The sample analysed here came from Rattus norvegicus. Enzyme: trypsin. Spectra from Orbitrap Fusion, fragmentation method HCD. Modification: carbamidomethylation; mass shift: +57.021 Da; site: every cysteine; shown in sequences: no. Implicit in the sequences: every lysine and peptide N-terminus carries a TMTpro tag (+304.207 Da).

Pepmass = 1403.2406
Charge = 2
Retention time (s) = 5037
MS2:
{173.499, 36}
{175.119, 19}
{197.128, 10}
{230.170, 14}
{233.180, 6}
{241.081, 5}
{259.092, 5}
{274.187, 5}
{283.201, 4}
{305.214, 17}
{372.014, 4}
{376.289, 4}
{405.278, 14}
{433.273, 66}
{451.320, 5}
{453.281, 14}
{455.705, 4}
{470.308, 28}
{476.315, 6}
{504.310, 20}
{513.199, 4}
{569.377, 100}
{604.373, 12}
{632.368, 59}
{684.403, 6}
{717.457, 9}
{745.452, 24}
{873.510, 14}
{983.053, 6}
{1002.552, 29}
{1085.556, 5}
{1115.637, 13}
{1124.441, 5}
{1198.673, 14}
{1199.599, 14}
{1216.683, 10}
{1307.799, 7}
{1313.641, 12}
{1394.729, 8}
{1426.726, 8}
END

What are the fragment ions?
[(175.119, "y1 +R"), (274.187, "y2 +V"), (470.308, "y4 +PV"), (569.377, "y5 +V"), (684.403, "y6 +D"), (1085.556, "y10"), (1199.599, "y12 +GG"), (1313.641, "y13 +N"), (1426.726, "y14 +L"), (433.273, "b1 +Q"), (504.310, "b2 +A"), (632.368, "b3 +Q"), (745.452, "b4 +L"), (873.510, "b5 +Q"), (1002.552, "b6 +E"), (1115.637, "b7 +L"), (1216.683, "b8 +T"), (453.281, "y4-NH3"), (1198.673, "b8-H2O"), (405.278, "a1"), (476.315, "a2"), (604.373, "a3"), (717.457, "a4"), (1394.729, "precursor-NH3²⁺"), (197.128, "internal VP"), (305.214, "tag ion")]

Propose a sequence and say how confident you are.
QAQLQELTYLNGGSENADVPVVR, high, 99%

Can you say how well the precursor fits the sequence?
m/z calculated: 1403.2387. Resulting error: +1.3 ppm.

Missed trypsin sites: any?
None were missed.

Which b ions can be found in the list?
b1, b2, b3, b4, b5, b6, b7 and b8.

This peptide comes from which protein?
KH domain-containing, RNA-binding, signal transduction-associated protein 3 (Khdrbs3, Q9JLP1), residues 165 to 187.